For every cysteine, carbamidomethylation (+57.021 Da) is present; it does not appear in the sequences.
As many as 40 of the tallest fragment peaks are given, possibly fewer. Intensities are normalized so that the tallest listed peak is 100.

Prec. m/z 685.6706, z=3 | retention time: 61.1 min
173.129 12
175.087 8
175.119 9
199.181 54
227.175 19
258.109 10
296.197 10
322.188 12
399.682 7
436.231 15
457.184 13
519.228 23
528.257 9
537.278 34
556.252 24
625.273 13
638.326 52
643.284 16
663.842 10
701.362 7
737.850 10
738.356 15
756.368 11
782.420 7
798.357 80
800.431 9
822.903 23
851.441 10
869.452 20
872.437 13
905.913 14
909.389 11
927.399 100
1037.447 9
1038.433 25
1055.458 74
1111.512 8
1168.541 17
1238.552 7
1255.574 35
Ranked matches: {"IIW[Oxidation]GTNVSIQECTTNFR": "70%"}
Peak identities: y7 (927.399), y6 (798.357), y8 (1055.458), a2 (199.181), y5 (638.326), y10 (1255.574), y4 (537.278), y8-17 (1038.433), y8-18^2 (519.228), b8-18 (869.452), b2 (227.175), y9 (1168.541), y3 (436.231), y15-18^2 (905.913), y2 (322.188), y7-18 (909.389), QE internal (258.109), y1 (175.119), b7 (800.431), y8-18 (1037.447), y6^2 (399.682), y10-17 (1238.552), b6 (701.362), b7-18 (782.420)

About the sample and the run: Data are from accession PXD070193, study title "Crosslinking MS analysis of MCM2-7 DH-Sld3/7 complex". The sample analysed here came from Saccharomyces cerevisiae. Experimental condition: run type: fraction series; material: purified MCM2-7 double hexamer-Sld3/Sld7 protein complex; treatment: BS3 crosslinking; dose: 5 mM BS3; extract: tryptic peptides, size exclusion enriched crosslinked peptides; fraction: SEC fraction 10. Protein digestion was performed with trypsin. The peptides were measured on Orbitrap Fusion Lumos.